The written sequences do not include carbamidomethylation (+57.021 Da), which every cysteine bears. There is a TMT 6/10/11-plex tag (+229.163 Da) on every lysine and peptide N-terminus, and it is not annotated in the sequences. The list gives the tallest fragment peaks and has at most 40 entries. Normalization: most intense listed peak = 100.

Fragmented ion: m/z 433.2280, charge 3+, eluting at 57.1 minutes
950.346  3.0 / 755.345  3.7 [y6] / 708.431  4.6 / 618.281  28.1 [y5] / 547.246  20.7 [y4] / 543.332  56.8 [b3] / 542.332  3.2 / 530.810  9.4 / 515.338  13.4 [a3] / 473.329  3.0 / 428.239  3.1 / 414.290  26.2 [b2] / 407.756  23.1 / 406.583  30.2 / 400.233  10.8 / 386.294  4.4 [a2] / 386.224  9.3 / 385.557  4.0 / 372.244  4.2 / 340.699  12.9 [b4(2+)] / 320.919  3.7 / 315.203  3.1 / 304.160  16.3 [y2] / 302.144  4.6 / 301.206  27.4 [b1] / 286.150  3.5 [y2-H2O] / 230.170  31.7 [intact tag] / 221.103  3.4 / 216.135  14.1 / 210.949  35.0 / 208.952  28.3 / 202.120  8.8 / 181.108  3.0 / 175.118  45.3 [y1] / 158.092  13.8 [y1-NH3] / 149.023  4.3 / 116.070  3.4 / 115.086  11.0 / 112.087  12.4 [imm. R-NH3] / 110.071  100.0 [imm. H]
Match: AIEHANEER (confidence 99%)
Mods: only the fixed ones; Share of listed intensity explained: 64%; Bond coverage: 7 of 8; From protein: Cytoplasmic dynein 2 light intermediate chain 1 (D1BLIC, Q7XA07); Organism: Chlamydomonas reinhardtii; Measured neutral mass: 1296.662 Da

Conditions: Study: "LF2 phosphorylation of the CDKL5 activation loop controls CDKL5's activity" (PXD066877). Derived from Chlamydomonas reinhardtii. Experimental condition: method: TMT 6-plex, Q Exactive Plus. Proteins were digested with trypsin. The fragmentation method was HCD.